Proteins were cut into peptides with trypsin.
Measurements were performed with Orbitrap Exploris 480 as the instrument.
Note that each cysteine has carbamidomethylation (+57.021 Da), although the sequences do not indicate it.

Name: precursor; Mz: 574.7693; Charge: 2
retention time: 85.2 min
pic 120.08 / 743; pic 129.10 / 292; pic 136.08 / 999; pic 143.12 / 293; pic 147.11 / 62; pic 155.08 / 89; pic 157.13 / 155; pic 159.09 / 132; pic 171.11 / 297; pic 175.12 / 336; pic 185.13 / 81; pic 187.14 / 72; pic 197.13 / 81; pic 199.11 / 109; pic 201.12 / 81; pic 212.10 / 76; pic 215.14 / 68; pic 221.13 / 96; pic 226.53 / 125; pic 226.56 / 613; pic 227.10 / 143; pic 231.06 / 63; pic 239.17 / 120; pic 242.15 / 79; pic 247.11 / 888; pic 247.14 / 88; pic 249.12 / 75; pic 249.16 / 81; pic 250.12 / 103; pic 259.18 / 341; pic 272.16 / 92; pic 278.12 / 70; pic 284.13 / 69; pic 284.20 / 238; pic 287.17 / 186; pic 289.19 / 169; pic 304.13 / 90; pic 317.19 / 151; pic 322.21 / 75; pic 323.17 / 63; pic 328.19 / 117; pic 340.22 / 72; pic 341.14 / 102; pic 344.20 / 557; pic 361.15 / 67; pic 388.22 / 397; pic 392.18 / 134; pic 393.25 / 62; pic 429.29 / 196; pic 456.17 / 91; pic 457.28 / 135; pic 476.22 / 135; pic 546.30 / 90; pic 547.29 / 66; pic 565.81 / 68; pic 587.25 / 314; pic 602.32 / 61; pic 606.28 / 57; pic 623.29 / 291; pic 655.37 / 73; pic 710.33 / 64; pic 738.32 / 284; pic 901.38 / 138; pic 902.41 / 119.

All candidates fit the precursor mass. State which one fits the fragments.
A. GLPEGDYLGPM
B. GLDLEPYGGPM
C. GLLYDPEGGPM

Result: C, GLLYDPEGGPM. Number of matched b and y ions: 4 for A, 5 for B and 7 for C.

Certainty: 99%
Ion assignments: imm Y = 136.08; a2 = 143.12; b2 = 171.11; internal GGP = 212.10; y2 = 247.11; internal PEG = 284.13; b3 = 284.20; y3 = 304.13; internal PEGG = 341.14; y4 = 361.15; internal LYD = 392.18; y6 = 587.25; b9 = 902.41